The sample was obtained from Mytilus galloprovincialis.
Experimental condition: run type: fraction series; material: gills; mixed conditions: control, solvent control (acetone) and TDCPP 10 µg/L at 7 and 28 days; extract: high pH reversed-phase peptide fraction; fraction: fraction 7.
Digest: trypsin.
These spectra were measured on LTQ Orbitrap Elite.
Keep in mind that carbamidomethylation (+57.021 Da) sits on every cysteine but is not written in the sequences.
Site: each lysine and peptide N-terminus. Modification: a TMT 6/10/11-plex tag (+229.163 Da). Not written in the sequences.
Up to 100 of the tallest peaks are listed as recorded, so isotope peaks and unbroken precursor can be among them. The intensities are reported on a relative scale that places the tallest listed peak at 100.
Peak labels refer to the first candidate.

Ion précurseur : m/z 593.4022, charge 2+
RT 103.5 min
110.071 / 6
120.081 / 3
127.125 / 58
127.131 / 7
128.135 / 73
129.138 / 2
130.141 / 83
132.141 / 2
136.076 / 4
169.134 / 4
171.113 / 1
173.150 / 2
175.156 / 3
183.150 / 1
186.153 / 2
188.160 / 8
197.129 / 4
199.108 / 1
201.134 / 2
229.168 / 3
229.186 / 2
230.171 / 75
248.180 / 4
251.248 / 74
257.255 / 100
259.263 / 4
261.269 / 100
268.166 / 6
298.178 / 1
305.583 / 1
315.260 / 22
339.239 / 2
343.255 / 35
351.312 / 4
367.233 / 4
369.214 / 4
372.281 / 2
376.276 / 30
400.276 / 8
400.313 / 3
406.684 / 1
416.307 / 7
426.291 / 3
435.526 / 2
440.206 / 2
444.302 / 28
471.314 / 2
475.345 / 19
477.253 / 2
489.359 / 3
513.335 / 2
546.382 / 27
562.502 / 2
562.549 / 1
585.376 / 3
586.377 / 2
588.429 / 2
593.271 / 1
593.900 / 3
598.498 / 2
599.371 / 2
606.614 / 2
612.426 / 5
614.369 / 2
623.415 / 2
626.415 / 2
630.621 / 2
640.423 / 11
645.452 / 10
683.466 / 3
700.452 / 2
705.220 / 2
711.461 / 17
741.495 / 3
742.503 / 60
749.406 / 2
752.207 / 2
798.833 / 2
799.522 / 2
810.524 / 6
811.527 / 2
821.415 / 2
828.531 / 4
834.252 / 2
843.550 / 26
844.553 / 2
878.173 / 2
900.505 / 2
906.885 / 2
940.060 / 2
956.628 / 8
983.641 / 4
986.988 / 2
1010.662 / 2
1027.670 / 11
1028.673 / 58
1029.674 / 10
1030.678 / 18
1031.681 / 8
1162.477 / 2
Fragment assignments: reporter ion 130.14 | intact tag 230.17 | reporter ion 128.14 | y5 742.50 | reporter ion 127.13 | b1 343.26 | y1 376.28 | b2 444.30 | y3 546.38 | y6 843.55 | a1 315.26 | y2 475.35 | b5 711.46 | b4 640.42 | y4 645.45 | a2 416.31 | reporter ion 127.13 | b6 810.52 | int PVA 268.17 | a4 612.43 | int TPVA 369.21 | int PVAV 367.23 | a5 683.47 | b2-H2O 426.29 | b6 isotope 811.53 | reporter ion 129.14 | y6 isotope 844.55 | int TPV 298.18
Ranked matches:
1. LTPVAVK [0.99]
Mods: only the fixed ones
Elemental formula: C50[13C]8H102N10[15N]2O13
Calculated mass: 1184.7898 Da
Intensity explained: 53%
Backbone bonds with an ion: 6 of 6
Measured neutral mass: 1184.790 Da
Order not shown by the fragments: none